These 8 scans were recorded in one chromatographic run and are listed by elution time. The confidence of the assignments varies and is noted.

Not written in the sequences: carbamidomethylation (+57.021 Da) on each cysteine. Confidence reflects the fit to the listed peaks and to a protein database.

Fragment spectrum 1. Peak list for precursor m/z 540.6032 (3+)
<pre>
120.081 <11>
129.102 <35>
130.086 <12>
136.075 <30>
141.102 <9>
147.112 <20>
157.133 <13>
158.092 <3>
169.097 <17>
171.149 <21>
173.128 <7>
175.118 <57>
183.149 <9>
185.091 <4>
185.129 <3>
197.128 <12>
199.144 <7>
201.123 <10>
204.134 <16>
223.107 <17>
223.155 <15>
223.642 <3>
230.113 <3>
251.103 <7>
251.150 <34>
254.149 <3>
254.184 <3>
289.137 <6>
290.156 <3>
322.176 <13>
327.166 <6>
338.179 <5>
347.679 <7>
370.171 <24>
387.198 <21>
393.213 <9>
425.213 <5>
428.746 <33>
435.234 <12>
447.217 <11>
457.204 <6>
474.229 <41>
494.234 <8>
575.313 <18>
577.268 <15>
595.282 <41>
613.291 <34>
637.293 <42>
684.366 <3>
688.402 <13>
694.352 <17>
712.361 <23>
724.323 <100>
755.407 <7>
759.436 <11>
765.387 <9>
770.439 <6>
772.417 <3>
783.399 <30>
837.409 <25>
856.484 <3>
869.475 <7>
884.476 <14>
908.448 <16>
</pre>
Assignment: HLSSSTVAISYSPDR
Reliability: high
Modifications: none; Chemical formula: C69H110N20O25; Precursor error: -4.5 ppm; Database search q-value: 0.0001
Fragment matches:
<pre>
120.081 <11> = ?
129.102 <35> = ?
130.086 <12> = ?
136.075 <30> = Imm-Y
141.102 <9> = ?
147.112 <20> = ?
157.133 <13> = int(AI-CO)
158.092 <3> = y1-NH3
169.097 <17> = ?
171.149 <21> = ?
173.128 <7> = int(LS-CO)
175.118 <57> = y1
183.149 <9> = ?
185.091 <4> = int(SP)
185.129 <3> = int(AI)
197.128 <12> = ?
199.144 <7> = ?
201.123 <10> = int(LS)
204.134 <16> = ?
223.107 <17> = int(SY-CO)
223.155 <15> = a2
223.642 <3> = ?
230.113 <3> = ?
251.103 <7> = int(SY)
251.150 <34> = b2
254.149 <3> = ?
254.184 <3> = ?
289.137 <6> = ?
290.156 <3> = ?
322.176 <13> = ?
327.166 <6> = ?
338.179 <5> = b3
347.679 <7> = b7-H2O²⁺
370.171 <24> = y3-NH3
387.198 <21> = y3
393.213 <9> = ?
425.213 <5> = b4
428.746 <33> = ?
435.234 <12> = ?
447.217 <11> = ?
457.204 <6> = y4-NH3
474.229 <41> = y4
494.234 <8> = b5-H2O
575.313 <18> = ?
577.268 <15> = ?
595.282 <41> = b6-H2O
613.291 <34> = b6
637.293 <42> = y5
684.366 <3> = a7
688.402 <13> = ?
694.352 <17> = b7-H2O
712.361 <23> = b7
724.323 <100> = y6
755.407 <7> = a8
759.436 <11> = ?
765.387 <9> = b8-H2O
770.439 <6> = ?
772.417 <3> = ?
783.399 <30> = b8
837.409 <25> = y7
856.484 <3> = ?
869.475 <7> = ?
884.476 <14> = ?
908.448 <16> = y8
</pre>

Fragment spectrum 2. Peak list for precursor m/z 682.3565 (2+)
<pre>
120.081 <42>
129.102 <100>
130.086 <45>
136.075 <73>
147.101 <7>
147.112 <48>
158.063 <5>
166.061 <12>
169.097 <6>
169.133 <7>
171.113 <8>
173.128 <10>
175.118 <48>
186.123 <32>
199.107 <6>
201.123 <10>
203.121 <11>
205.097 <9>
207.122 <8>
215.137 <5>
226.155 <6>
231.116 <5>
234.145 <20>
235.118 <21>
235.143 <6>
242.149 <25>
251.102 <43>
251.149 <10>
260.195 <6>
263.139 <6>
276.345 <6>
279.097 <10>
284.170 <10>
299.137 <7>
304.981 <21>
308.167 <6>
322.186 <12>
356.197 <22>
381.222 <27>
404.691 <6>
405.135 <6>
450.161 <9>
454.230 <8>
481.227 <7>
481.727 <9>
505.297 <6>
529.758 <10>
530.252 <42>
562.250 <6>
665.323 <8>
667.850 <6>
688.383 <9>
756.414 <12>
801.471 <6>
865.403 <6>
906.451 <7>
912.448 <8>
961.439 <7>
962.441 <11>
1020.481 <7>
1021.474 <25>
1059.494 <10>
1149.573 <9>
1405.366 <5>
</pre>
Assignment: DYGNLLHVAPHK
Reliability: high
Modifications: none; Chemical formula: C62H94N18O17; Precursor error: -4.4 ppm; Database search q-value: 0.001
Fragment matches:
<pre>
120.081 <42> = ?
129.102 <100> = y1-H2O
130.086 <45> = y1-NH3
136.075 <73> = Imm-Y
147.101 <7> = ?
147.112 <48> = y1
158.063 <5> = ?
166.061 <12> = ?
169.097 <6> = ?
169.133 <7> = ?
171.113 <8> = ?
173.128 <10> = ?
175.118 <48> = ?
186.123 <32> = ?
199.107 <6> = ?
201.123 <10> = ?
203.121 <11> = ?
205.097 <9> = ?
207.122 <8> = ?
215.137 <5> = ?
226.155 <6> = ?
231.116 <5> = ?
234.145 <20> = ?
235.118 <21> = ?
235.143 <6> = ?
242.149 <25> = ?
251.102 <43> = a2
251.149 <10> = ?
260.195 <6> = ?
263.139 <6> = ?
276.345 <6> = ?
279.097 <10> = b2
284.170 <10> = y2
299.137 <7> = ?
304.981 <21> = ?
308.167 <6> = ?
322.186 <12> = ?
356.197 <22> = ?
381.222 <27> = y3
404.691 <6> = ?
405.135 <6> = ?
450.161 <9> = b4
454.230 <8> = ?
481.227 <7> = ?
481.727 <9> = ?
505.297 <6> = ?
529.758 <10> = ?
530.252 <42> = ?
562.250 <6> = ?
665.323 <8> = ?
667.850 <6> = ?
688.383 <9> = y6
756.414 <12> = ?
801.471 <6> = y7
865.403 <6> = ?
906.451 <7> = ?
912.448 <8> = b8
961.439 <7> = ?
962.441 <11> = ?
1020.481 <7> = ?
1021.474 <25> = ?
1059.494 <10> = ?
1149.573 <9> = ?
1405.366 <5> = ?
</pre>

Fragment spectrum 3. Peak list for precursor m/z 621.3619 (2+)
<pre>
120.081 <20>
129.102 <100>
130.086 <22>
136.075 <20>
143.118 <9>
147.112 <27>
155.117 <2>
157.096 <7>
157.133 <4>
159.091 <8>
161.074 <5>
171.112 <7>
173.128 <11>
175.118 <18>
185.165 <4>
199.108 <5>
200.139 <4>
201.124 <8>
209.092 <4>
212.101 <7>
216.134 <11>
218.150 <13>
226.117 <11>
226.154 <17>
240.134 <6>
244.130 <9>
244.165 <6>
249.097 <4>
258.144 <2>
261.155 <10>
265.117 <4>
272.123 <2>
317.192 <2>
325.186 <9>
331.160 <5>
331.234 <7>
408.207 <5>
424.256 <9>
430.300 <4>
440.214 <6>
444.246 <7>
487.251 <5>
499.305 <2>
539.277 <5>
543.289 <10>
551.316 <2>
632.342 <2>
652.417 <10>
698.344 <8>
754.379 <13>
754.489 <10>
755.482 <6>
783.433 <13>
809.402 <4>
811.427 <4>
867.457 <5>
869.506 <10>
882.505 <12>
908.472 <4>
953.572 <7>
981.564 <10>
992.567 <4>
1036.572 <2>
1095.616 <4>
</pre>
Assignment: GLVDRLEVVNK
Reliability: high
Modifications: none; Chemical formula: C54H96N16O17; Precursor error: -3.8 ppm; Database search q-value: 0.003
Fragment matches:
<pre>
120.081 <20> = ?
129.102 <100> = y1-H2O
130.086 <22> = y1-NH3
136.075 <20> = ?
143.118 <9> = a2
147.112 <27> = y1
155.117 <2> = ?
157.096 <7> = ?
157.133 <4> = ?
159.091 <8> = ?
161.074 <5> = ?
171.112 <7> = b2
173.128 <11> = ?
175.118 <18> = ?
185.165 <4> = ?
199.108 <5> = ?
200.139 <4> = ?
201.124 <8> = ?
209.092 <4> = ?
212.101 <7> = ?
216.134 <11> = ?
218.150 <13> = ?
226.117 <11> = ?
226.154 <17> = ?
240.134 <6> = ?
244.130 <9> = y2-NH3
244.165 <6> = ?
249.097 <4> = ?
258.144 <2> = ?
261.155 <10> = y2
265.117 <4> = ?
272.123 <2> = ?
317.192 <2> = ?
325.186 <9> = ?
331.160 <5> = ?
331.234 <7> = ?
408.207 <5> = ?
424.256 <9> = ?
430.300 <4> = ?
440.214 <6> = ?
444.246 <7> = ?
487.251 <5> = ?
499.305 <2> = ?
539.277 <5> = ?
543.289 <10> = ?
551.316 <2> = ?
632.342 <2> = ?
652.417 <10> = ?
698.344 <8> = ?
754.379 <13> = ?
754.489 <10> = ?
755.482 <6> = ?
783.433 <13> = b7
809.402 <4> = ?
811.427 <4> = ?
867.457 <5> = ?
869.506 <10> = ?
882.505 <12> = b8
908.472 <4> = ?
953.572 <7> = a9
981.564 <10> = b9
992.567 <4> = ?
1036.572 <2> = ?
1095.616 <4> = b10
</pre>

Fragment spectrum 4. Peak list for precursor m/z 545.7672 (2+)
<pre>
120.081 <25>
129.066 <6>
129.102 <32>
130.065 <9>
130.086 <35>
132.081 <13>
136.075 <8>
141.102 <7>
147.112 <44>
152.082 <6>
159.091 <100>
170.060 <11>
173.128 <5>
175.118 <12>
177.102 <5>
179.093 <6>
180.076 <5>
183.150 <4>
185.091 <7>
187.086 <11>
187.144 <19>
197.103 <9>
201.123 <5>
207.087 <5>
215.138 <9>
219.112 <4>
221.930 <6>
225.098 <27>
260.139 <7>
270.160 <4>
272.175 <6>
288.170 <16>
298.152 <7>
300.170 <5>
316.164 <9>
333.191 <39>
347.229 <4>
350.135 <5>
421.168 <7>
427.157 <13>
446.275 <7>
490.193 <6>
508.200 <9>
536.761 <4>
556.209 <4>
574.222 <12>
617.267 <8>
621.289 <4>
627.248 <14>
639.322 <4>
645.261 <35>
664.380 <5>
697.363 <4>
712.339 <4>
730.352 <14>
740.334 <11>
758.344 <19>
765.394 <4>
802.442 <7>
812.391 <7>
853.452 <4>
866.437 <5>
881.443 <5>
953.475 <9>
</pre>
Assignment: HSSDFALWK
Reliability: high
Modifications: none; Chemical formula: C51H71N13O14; Precursor error: -4.1 ppm; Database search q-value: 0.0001
Fragment matches:
<pre>
120.081 <25> = Imm-F
129.066 <6> = ?
129.102 <32> = y1-H2O
130.065 <9> = ?
130.086 <35> = y1-NH3
132.081 <13> = ?
136.075 <8> = ?
141.102 <7> = ?
147.112 <44> = y1
152.082 <6> = ?
159.091 <100> = Imm-W
170.060 <11> = ?
173.128 <5> = ?
175.118 <12> = ?
177.102 <5> = ?
179.093 <6> = ?
180.076 <5> = ?
183.150 <4> = ?
185.091 <7> = ?
187.086 <11> = ?
187.144 <19> = ?
197.103 <9> = a2
201.123 <5> = ?
207.087 <5> = b2-H2O
215.138 <9> = ?
219.112 <4> = int(FA)
221.930 <6> = ?
225.098 <27> = b2
260.139 <7> = ?
270.160 <4> = ?
272.175 <6> = int(LW-CO)
288.170 <16> = ?
298.152 <7> = ?
300.170 <5> = int(LW)
316.164 <9> = y2-NH3
333.191 <39> = y2
347.229 <4> = ?
350.135 <5> = int(SDF)
421.168 <7> = int(SDFA)
427.157 <13> = b4
446.275 <7> = y3
490.193 <6> = ?
508.200 <9> = ?
536.761 <4> = precursor-H2O²⁺
556.209 <4> = b5-H2O
574.222 <12> = b5
617.267 <8> = a6
621.289 <4> = ?
627.248 <14> = b6-H2O
639.322 <4> = ?
645.261 <35> = b6
664.380 <5> = y5
697.363 <4> = ?
712.339 <4> = ?
730.352 <14> = a7
740.334 <11> = b7-H2O
758.344 <19> = b7
765.394 <4> = ?
802.442 <7> = ?
812.391 <7> = ?
853.452 <4> = ?
866.437 <5> = y7
881.443 <5> = ?
953.475 <9> = y8
</pre>

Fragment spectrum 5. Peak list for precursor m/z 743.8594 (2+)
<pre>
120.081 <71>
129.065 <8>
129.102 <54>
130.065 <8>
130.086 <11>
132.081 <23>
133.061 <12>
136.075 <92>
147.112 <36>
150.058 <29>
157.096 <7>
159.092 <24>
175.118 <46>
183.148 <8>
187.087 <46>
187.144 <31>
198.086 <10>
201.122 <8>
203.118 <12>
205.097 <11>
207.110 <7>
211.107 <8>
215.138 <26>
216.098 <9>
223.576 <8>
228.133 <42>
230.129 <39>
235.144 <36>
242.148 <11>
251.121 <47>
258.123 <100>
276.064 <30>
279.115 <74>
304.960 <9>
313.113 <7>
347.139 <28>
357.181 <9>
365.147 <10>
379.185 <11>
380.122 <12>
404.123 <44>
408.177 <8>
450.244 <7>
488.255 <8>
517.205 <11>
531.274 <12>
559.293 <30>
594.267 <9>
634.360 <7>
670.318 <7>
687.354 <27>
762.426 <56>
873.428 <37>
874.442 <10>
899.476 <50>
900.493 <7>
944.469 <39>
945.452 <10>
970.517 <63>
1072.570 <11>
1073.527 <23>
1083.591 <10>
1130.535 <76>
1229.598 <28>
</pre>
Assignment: AWVGEAWQAQQGR
Reliability: high
Modifications: none; Chemical formula: C66H95N21O19; Precursor error: -4.7 ppm; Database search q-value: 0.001
Fragment matches:
<pre>
120.081 <71> = ?
129.065 <8> = ?
129.102 <54> = ?
130.065 <8> = ?
130.086 <11> = ?
132.081 <23> = ?
133.061 <12> = ?
136.075 <92> = ?
147.112 <36> = ?
150.058 <29> = ?
157.096 <7> = ?
159.092 <24> = Imm-W
175.118 <46> = y1
183.148 <8> = ?
187.087 <46> = ?
187.144 <31> = ?
198.086 <10> = ?
201.122 <8> = ?
203.118 <12> = ?
205.097 <11> = ?
207.110 <7> = ?
211.107 <8> = ?
215.138 <26> = ?
216.098 <9> = ?
223.576 <8> = ?
228.133 <42> = ?
230.129 <39> = a2
235.144 <36> = ?
242.148 <11> = ?
251.121 <47> = ?
258.123 <100> = b2
276.064 <30> = ?
279.115 <74> = ?
304.960 <9> = ?
313.113 <7> = ?
347.139 <28> = ?
357.181 <9> = ?
365.147 <10> = ?
379.185 <11> = ?
380.122 <12> = ?
404.123 <44> = ?
408.177 <8> = ?
450.244 <7> = ?
488.255 <8> = y4
517.205 <11> = ?
531.274 <12> = ?
559.293 <30> = y5
594.267 <9> = ?
634.360 <7> = ?
670.318 <7> = y6-NH3
687.354 <27> = y6
762.426 <56> = ?
873.428 <37> = y7
874.442 <10> = ?
899.476 <50> = ?
900.493 <7> = ?
944.469 <39> = y8
945.452 <10> = ?
970.517 <63> = ?
1072.570 <11> = ?
1073.527 <23> = ?
1083.591 <10> = ?
1130.535 <76> = y10
1229.598 <28> = y11
</pre>

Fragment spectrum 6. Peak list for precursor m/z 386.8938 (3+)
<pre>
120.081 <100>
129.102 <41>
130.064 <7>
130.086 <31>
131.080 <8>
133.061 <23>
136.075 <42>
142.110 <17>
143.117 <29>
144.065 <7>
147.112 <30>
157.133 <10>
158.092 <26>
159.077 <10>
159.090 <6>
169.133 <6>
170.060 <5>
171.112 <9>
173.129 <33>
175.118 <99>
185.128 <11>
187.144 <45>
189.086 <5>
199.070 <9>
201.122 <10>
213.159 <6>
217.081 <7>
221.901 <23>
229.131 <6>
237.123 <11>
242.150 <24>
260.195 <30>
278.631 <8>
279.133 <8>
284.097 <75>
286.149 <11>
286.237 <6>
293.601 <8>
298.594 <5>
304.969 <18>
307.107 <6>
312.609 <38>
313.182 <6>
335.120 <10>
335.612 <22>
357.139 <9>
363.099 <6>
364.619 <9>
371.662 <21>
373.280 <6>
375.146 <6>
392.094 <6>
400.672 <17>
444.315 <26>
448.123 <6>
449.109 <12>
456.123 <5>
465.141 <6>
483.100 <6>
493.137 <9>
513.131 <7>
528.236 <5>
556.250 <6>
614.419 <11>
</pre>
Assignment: GTDTVAGIALIK
Reliability: high
Modifications: none; Chemical formula: C51H91N13O17; Precursor error: -5.2 ppm; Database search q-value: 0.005
Fragment matches:
<pre>
120.081 <100> = ?
129.102 <41> = y1-H2O
130.064 <7> = ?
130.086 <31> = y1-NH3
131.080 <8> = a2
133.061 <23> = ?
136.075 <42> = ?
142.110 <17> = ?
143.117 <29> = ?
144.065 <7> = ?
147.112 <30> = y1
157.133 <10> = ?
158.092 <26> = ?
159.077 <10> = b2
159.090 <6> = ?
169.133 <6> = ?
170.060 <5> = ?
171.112 <9> = ?
173.129 <33> = ?
175.118 <99> = ?
185.128 <11> = ?
187.144 <45> = y3²⁺
189.086 <5> = ?
199.070 <9> = ?
201.122 <10> = ?
213.159 <6> = ?
217.081 <7> = ?
221.901 <23> = ?
229.131 <6> = ?
237.123 <11> = ?
242.150 <24> = ?
260.195 <30> = y2
278.631 <8> = ?
279.133 <8> = ?
284.097 <75> = ?
286.149 <11> = ?
286.237 <6> = ?
293.601 <8> = ?
298.594 <5> = ?
304.969 <18> = ?
307.107 <6> = ?
312.609 <38> = ?
313.182 <6> = ?
335.120 <10> = ?
335.612 <22> = ?
357.139 <9> = b4-H2O
363.099 <6> = ?
364.619 <9> = ?
371.662 <21> = ?
373.280 <6> = y3
375.146 <6> = b4
392.094 <6> = ?
400.672 <17> = ?
444.315 <26> = y4
448.123 <6> = ?
449.109 <12> = ?
456.123 <5> = ?
465.141 <6> = ?
483.100 <6> = ?
493.137 <9> = ?
513.131 <7> = ?
528.236 <5> = ?
556.250 <6> = ?
614.419 <11> = y6
</pre>

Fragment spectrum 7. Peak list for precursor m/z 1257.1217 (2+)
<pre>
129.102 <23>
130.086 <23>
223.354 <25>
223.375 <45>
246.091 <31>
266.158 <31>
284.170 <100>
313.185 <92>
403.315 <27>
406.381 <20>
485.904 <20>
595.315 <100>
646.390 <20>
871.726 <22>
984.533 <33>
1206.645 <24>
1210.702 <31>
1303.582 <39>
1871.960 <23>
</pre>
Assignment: VVNMNQQSDTADLLGGFKPVDHK
Reliability: low
Fragment matches:
<pre>
129.102 <23> = y1-H2O
130.086 <23> = y1-NH3
223.354 <25> = ?
223.375 <45> = ?
246.091 <31> = int(NM)
266.158 <31> = ?
284.170 <100> = y2
313.185 <92> = b3
403.315 <27> = ?
406.381 <20> = ?
485.904 <20> = ?
595.315 <100> = y5
646.390 <20> = ?
871.726 <22> = ?
984.533 <33> = y9
1206.645 <24> = ?
1210.702 <31> = y11
1303.582 <39> = b12
1871.960 <23> = ?
</pre>

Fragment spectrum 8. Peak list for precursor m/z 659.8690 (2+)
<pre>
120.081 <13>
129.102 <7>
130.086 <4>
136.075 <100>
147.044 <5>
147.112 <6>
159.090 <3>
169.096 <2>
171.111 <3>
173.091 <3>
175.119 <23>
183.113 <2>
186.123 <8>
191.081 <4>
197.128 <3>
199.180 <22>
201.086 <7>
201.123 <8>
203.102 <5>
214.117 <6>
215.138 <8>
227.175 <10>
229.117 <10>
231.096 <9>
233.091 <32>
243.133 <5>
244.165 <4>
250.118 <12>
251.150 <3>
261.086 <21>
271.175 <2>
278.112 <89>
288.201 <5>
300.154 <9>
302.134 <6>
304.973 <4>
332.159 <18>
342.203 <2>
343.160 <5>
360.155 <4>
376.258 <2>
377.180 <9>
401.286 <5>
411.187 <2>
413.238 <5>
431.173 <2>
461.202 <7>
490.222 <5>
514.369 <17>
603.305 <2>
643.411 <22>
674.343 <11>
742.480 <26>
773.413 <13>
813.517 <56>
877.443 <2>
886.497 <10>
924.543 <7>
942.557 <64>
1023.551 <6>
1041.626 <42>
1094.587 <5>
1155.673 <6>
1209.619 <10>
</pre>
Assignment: YNVEAVELLIR
Reliability: high
Modifications: none; Chemical formula: C60H99N15O18; Precursor error: -4.4 ppm; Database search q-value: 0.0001
Fragment matches:
<pre>
120.081 <13> = ?
129.102 <7> = ?
130.086 <4> = ?
136.075 <100> = Imm-Y
147.044 <5> = ?
147.112 <6> = ?
159.090 <3> = ?
169.096 <2> = ?
171.111 <3> = int(AV)
173.091 <3> = int(EA-CO)
175.119 <23> = y1
183.113 <2> = ?
186.123 <8> = int(NV-CO)
191.081 <4> = ?
197.128 <3> = ?
199.180 <22> = ?
201.086 <7> = int(EA)
201.123 <8> = int(VE-CO)
203.102 <5> = ?
214.117 <6> = int(NV)
215.138 <8> = int(EL-CO)
227.175 <10> = ?
229.117 <10> = int(VE)
231.096 <9> = ?
233.091 <32> = ?
243.133 <5> = int(EL)
244.165 <4> = ?
250.118 <12> = a2
251.150 <3> = ?
261.086 <21> = b2-NH3
271.175 <2> = y2-NH3
278.112 <89> = b2
288.201 <5> = y2
300.154 <9> = int(VEA)
302.134 <6> = ?
304.973 <4> = ?
332.159 <18> = ?
342.203 <2> = int(VEL)
343.160 <5> = int(NVE)
360.155 <4> = b3-NH3
376.258 <2> = ?
377.180 <9> = b3
401.286 <5> = y3
411.187 <2> = ?
413.238 <5> = int(AVEL)
431.173 <2> = ?
461.202 <7> = ?
490.222 <5> = ?
514.369 <17> = y4
603.305 <2> = ?
643.411 <22> = y5
674.343 <11> = ?
742.480 <26> = y6
773.413 <13> = ?
813.517 <56> = y7
877.443 <2> = ?
886.497 <10> = ?
924.543 <7> = y8-H2O
942.557 <64> = y8
1023.551 <6> = ?
1041.626 <42> = y9
1094.587 <5> = ?
1155.673 <6> = y10
1209.619 <10> = ?
</pre>
Further peaks fit a co-eluting peptide: ILTEAEIDAHLVALAERD, charge 3, m/z 660.35; its peaks: b2 227.175, y4 490.222, y5 603.305, y6 674.343, y7 773.413, y8 886.497, y9 1023.551, y10 1094.587, y11 1209.619

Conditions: The sample analysed here came from Mus musculus. Experimental condition: material: male germ cells; fraction: fraction 3. Proteins were digested with trypsin. Instrument: Q Exactive HF (fragmentation by HCD).